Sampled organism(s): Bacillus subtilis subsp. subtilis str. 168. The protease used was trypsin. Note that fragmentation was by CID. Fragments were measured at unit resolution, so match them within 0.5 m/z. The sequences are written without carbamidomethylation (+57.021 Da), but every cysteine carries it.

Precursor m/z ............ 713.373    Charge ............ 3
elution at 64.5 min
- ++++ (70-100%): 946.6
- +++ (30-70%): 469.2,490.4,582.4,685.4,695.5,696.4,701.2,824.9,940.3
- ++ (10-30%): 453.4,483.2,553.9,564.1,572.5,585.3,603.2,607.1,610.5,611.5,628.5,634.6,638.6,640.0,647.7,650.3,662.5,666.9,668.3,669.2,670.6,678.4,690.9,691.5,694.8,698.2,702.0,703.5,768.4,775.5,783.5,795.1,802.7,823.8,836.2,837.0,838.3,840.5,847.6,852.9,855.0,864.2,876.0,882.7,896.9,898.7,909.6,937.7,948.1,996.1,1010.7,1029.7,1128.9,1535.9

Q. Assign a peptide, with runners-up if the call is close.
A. {"FVPDILNTEVYDEIFPVK": 0.99}

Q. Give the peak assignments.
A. 946.6 (y16²⁺) | 824.9 (b14²⁺) | 490.4 (y4) | 685.4 (b6) | 996.1 (y17²⁺) | 840.5 (y14²⁺) | 1029.7 (b9) | 847.6 (y7) | 1535.9 (b13) | 1010.7 (y8) | 572.5 (b5) | 768.4 (b13²⁺) | 670.6 (y11²⁺)

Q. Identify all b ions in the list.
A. b5, b6, b9, b13 and b14.

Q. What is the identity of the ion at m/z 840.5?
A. m/z 840.5 is identified as y14²⁺, representing the last 14 residues (ILNTEVYDEIFPVK), charge 2+.

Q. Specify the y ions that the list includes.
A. y4, y7, y8, y11, y14, y16 and y17.

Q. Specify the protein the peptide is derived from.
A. Cysteine synthase (cysK, P37887), residues 228 to 245.